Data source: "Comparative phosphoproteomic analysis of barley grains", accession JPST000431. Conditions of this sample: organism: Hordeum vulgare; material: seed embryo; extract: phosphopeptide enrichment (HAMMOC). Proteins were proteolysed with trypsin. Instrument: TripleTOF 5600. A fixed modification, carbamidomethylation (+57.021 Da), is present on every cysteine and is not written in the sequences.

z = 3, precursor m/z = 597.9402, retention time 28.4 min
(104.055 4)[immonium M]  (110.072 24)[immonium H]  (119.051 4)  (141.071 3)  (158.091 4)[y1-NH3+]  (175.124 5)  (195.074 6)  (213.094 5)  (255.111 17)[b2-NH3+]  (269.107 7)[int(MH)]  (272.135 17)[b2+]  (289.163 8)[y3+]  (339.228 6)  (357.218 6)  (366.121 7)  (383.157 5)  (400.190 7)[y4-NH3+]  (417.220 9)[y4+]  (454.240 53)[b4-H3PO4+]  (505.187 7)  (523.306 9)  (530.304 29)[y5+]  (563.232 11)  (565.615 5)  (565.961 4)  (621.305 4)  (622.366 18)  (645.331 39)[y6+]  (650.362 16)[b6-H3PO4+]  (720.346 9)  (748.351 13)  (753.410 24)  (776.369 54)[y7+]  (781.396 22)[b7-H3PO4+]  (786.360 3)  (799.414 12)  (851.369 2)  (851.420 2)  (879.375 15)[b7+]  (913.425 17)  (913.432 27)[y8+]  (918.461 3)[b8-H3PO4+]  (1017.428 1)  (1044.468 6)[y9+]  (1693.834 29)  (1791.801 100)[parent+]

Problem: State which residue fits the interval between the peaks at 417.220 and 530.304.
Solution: The distance between the peaks is 113.084, which fits the residue mass of leucine or isoleucine (L/I), 113.084.

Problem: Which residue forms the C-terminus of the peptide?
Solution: R, that is, arginine.

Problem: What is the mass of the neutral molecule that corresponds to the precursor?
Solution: With 1.00728 as the proton mass, (m/z − 1.00728) × 3 = 1790.799 Da.

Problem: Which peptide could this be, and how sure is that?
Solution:
1) DRLS[Phospho]PVMHMDIQGGR (prob. 0.99)

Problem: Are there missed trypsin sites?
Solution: Uncut after R2; total 1.

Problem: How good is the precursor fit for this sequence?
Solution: Computed m/z 597.9392, giving +1.7 ppm error.